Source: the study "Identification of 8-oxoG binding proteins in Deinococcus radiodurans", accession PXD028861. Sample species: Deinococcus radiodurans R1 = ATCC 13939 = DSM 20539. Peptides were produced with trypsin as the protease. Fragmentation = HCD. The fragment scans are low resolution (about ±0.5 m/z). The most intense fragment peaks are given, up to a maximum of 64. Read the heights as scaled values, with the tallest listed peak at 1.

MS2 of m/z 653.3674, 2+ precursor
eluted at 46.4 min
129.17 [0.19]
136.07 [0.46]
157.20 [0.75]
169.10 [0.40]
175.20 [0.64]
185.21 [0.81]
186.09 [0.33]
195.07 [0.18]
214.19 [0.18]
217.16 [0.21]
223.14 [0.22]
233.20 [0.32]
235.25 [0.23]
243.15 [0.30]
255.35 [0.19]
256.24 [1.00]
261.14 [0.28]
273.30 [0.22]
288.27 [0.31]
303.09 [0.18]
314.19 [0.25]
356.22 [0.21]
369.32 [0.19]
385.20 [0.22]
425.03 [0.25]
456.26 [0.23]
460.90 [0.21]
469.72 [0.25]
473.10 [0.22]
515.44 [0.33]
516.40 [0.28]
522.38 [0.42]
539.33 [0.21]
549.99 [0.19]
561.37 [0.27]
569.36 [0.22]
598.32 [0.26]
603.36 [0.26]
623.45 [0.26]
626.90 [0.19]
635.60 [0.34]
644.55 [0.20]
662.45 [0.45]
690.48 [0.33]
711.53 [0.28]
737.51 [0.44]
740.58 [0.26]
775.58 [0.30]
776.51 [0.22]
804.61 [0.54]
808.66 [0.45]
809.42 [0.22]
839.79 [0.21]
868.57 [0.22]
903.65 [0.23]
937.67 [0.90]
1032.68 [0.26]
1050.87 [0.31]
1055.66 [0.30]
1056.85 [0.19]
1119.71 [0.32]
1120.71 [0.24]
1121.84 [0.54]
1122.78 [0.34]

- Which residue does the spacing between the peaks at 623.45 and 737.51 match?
  It works out to 114.06, which fits asparagine (N) (residue mass 114.04).

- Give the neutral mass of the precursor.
  A neutral mass of 1304.720 Da follows from (m/z − 1.00728) × 2.

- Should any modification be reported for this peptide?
  No.

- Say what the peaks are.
  157.20 = a2, 175.20 = y1, 185.21 = b2, 256.24 = b3, 369.32 = b4, 522.38 = y4, 561.37 = y10^2+, 569.36 = b6, 623.45 = y5, 644.55 = prec-H2O^2+, 737.51 = y6, 808.66 = y7, 937.67 = y8, 1032.68 = y9-H2O, 1121.84 = y10, 1122.78 = y10 isotope

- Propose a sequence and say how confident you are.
    AIALEANTPIHR (prob. 99%)

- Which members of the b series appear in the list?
  b2, b3, b4 and b6.

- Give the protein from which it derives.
  Tetratricopeptide repeat protein (DR_1200, Q9RV30), residues 276 to 287.

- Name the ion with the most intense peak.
  m/z 256.24 is assigned as b3, that is, the first 3 residues (AIA), charge 1+.